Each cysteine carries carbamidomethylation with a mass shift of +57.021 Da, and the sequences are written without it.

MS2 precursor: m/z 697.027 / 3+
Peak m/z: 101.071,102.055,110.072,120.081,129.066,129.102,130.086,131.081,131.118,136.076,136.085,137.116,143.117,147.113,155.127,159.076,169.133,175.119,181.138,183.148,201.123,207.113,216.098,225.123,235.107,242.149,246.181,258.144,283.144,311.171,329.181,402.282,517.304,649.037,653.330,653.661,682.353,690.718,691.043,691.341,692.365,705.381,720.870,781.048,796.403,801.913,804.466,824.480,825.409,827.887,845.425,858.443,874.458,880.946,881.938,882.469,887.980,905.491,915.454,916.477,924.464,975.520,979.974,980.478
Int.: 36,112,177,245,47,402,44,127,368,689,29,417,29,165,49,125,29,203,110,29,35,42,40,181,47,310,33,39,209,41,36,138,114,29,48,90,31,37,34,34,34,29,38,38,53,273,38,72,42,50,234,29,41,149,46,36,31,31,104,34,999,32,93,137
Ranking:
#1 LQSASPSTRWTELDDVKR (99%)
Modifications: none
Molecular formula: C89H145N27O31
Backbone bonds with an ion: 9 of 17
Taxon: Homo sapiens
Fragment ions: [(101.071, "immonium Q"), (102.055, "immonium E"), (131.081, "internal-SA-CO"), (159.076, "internal-SA"), (175.119, "y1+"), (216.098, "internal-QS"), (225.123, "b2-NH3+"), (242.149, "b2+"), (311.171, "b3-H2O+"), (329.181, "b3+"), (402.282, "y3+"), (517.304, "y4+"), (653.330, "b7-H2O+"), (691.341, "precursor-NH3+++"), (801.913, "y13++"), (845.425, "y14++"), (874.458, "y7+"), (880.946, "y15++"), (915.454, "y16-H2O++"), (924.464, "y16++"), (975.520, "y8+"), (979.974, "y17-NH3++"), (980.478, "y17-NH3++ iso1")]

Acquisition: Sampled organism(s): Homo sapiens. Sample conditions: material: cell lysate; method: SILAC, Q Exactive; silac pair: MCF-10A vs MCF-7. Enzyme used for proteolysis: trypsin. Fragmentation technique: HCD.